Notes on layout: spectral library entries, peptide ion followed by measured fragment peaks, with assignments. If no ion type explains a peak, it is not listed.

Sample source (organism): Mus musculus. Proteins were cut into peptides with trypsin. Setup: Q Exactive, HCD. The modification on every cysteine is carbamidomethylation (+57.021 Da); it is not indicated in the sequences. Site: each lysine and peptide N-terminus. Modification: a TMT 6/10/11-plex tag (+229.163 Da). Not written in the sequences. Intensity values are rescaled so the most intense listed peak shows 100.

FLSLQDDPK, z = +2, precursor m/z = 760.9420
120.081|4 [imm(F)];230.170|58 [cleaved tag];349.244|10 [a1];376.276|16 [y1];377.239|26 [b1];455.318|1 [y2-H2O];462.328|4 [a2];473.329|100 [y2];490.323|14 [b2];549.360|2 [a3];
559.346|4 [b3-H2O];577.355|15 [b3];588.355|3 [y3];662.444|2 [a4];672.428|3 [b4-H2O];690.439|4 [b4];818.498|3 [b5];933.526|7 [b6];1031.549|2 [y7];1048.553|15 [b7]
Confidence in the match: secure